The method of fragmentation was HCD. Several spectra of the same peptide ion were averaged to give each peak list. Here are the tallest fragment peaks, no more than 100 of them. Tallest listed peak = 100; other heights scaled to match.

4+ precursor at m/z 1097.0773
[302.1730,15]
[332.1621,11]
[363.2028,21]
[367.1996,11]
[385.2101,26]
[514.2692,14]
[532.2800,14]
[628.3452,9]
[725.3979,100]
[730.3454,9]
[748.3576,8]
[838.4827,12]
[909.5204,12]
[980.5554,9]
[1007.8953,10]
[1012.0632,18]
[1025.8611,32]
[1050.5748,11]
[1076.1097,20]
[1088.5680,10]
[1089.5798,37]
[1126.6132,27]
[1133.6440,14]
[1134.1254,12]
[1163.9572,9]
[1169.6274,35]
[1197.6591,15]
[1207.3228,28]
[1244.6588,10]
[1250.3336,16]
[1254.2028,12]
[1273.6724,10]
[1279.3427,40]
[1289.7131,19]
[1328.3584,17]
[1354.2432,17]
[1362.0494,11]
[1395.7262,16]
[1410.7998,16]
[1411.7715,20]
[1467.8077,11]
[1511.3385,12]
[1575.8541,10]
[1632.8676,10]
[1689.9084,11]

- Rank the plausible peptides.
  TVTTFSELELDESLLEALQDKGFTRPTAIQAAAIPPALDGR, probability 99%

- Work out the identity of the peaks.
  725.3979 -> y7, 1279.3427 -> y36(3+), 1169.6274 -> y33(3+), 1207.3228 -> y34(3+), 1126.6132 -> y32(3+), 385.2101 -> b4-H2O, 363.2028 -> y7(2+), 1076.1097 -> y21(2+), 1289.7131 -> y25(2+), 1012.0632 -> y20(2+), 1354.2432 -> y26(2+), 1328.3584 -> y37(3+), 1250.3336 -> y35(3+), 1395.7262 -> y39(3+), 1197.6591 -> y23(2+), 302.1730 -> b3, 532.2800 -> b5-H2O, 514.2692 -> y5-NH3, 909.5204 -> y9, 1254.2028 -> y24(2+), 838.4827 -> y8, 1050.5748 -> y30(3+), 1362.0494 -> y38(3+), 1632.8676 -> y31(2+), 628.3452 -> y6, 980.5554 -> y10, 748.3576 -> b7-H2O